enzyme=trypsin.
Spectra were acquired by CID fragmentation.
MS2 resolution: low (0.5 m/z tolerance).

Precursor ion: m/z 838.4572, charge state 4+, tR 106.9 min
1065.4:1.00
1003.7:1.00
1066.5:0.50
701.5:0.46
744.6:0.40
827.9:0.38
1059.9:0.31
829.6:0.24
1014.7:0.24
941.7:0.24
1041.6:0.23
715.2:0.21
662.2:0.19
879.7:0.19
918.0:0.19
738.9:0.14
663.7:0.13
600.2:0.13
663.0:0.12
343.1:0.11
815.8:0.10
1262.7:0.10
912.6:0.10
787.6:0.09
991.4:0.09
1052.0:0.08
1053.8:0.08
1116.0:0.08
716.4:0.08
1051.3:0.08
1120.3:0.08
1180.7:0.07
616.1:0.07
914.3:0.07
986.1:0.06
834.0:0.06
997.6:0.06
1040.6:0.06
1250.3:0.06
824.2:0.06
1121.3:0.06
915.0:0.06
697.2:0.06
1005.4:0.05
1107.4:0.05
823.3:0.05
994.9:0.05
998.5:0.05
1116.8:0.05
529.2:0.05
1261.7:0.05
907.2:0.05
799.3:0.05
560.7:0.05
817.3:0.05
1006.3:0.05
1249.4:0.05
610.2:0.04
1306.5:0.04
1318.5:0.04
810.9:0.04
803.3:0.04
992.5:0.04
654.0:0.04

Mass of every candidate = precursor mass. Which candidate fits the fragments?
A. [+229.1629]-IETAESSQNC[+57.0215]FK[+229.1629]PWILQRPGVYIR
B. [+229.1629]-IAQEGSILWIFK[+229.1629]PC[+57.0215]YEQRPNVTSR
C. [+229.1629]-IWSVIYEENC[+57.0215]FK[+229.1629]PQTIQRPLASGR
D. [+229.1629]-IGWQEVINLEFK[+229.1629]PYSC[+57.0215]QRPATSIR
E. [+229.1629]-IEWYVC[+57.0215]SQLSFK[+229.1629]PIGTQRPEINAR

Candidate C.

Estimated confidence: 99%
What each peak is: {"343.1": "b1", "529.2": "b2", "600.2": "y6", "616.1": "b3", "662.2": "y12++", "663.7": "y15+++", "697.2": "b4-H2O", "701.5": "y16+++", "715.2": "b4", "744.6": "y17+++", "787.6": "y18+++", "834.0": "prec-H2O++++", "879.7": "y20+++", "912.6": "y21+++", "914.3": "y14++", "918.0": "b18+++", "941.7": "y22+++", "991.4": "b6", "992.5": "b6 iso1", "1003.7": "y23+++", "1014.7": "b12++", "1052.0": "y16++", "1059.9": "b23+++", "1116.0": "y17++", "1120.3": "b7", "1121.3": "b7 iso1", "1180.7": "y18++", "1249.4": "b8", "1318.5": "y20++"}